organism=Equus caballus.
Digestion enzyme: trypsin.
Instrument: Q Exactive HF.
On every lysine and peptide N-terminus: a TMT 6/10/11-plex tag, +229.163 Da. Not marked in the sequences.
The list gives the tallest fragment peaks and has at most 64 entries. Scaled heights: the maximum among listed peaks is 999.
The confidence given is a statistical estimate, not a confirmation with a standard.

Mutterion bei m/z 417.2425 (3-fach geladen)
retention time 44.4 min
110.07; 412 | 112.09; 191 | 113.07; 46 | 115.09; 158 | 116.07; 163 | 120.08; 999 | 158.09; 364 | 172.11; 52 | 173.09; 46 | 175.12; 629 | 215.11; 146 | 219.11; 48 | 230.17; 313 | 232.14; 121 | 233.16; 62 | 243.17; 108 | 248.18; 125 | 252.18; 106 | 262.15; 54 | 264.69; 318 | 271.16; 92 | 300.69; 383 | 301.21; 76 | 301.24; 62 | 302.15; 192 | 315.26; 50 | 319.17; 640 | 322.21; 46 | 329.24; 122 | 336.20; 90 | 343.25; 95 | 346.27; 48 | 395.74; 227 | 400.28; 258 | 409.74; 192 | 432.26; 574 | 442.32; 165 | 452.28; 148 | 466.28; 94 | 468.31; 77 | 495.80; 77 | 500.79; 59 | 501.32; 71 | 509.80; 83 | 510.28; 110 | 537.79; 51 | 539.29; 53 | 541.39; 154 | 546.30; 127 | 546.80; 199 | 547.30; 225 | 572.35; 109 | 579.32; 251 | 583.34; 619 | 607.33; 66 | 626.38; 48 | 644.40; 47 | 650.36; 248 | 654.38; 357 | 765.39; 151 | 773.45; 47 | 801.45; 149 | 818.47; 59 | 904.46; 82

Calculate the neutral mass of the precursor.
Subtract 1.00728 from the m/z and multiply the result by 3: 1248.706 Da.

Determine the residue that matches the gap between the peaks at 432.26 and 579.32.
Gap of 147.06 observed, consistent with residue mass 147.07 for phenylalanine (F).

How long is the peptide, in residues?
9 residues in total.

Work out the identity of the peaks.
175.12 [y1 +R]; 232.14 [y2 +G]; 319.17 [y3 +S]; 432.26 [y4 +L]; 579.32 [y5 +F]; 650.36 [y6 +A]; 765.39 [y7 +D]; 329.24 [b1 +V]; 243.17 [b2++ +R]; 300.69 [b3++ +D]; 336.20 [b4++ +A]; 818.47 [b5 +F]; 409.74 [b5++]; 466.28 [b6++ +L]; 509.80 [b7++ +S]; 158.09 [y1-NH3]; 215.11 [y2-NH3]; 302.15 [y3-NH3]; 904.46 [y8-NH3]; 468.31 [b2-NH3]; 583.34 [b3-NH3]; 654.38 [b4-NH3]; 801.45 [b5-NH3]; 500.79 [b7-H2O++]; 301.24 [a1]; 219.11 [int AF]; 112.09 [Imm-R-NH3]; 120.08 [Imm-F]; 230.17 [cleaved tag]

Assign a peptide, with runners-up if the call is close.
1. VRDAFLSGR: 99%

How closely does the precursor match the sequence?
Calculated m/z 417.2453 implies an error of -6.8 ppm.

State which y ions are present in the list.
y1, y2, y3, y4, y5, y6 and y7.

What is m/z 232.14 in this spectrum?
It is y2 at m/z 232.14: the last 2 residues (GR), charge 1+.

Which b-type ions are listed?
b1, b2, b3, b4, b5, b6 and b7.